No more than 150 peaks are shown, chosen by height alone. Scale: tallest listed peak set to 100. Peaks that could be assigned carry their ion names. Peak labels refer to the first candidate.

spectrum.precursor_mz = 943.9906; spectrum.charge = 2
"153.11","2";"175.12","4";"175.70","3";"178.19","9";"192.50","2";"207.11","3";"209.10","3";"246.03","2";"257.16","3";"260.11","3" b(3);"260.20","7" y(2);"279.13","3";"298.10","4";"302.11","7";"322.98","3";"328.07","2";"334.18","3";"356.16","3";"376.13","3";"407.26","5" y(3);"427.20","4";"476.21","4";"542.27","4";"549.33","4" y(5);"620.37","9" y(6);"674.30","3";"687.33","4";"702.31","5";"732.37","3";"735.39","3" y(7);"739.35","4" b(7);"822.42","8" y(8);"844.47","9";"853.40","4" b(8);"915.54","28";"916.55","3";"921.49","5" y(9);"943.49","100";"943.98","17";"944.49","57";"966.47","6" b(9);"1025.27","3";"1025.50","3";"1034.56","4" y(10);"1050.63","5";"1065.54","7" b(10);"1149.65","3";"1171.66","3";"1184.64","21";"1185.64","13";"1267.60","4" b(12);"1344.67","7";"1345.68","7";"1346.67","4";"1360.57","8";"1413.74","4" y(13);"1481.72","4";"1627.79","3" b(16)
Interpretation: GAMITHQNIVSN(deam)AAAFLK (99%)
Chemical formula: C83H135N23O25S | Calculated monoisotopic mass: 1885.9720 Da | Mass error: -2.8 ppm | From protein: Long-chain-fatty-acid--CoA ligase 5 (ACSL5, Q9ULC5) | Measured neutral mass: 1885.967 Da | Residues the ladder does not order: G1-M3, I4-T5, H6-Q7, L17-K18

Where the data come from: Taxonomy: Homo sapiens. Digestion of the proteins employed trypsin. For these measurements the instrument was Orbitrap Fusion Lumos.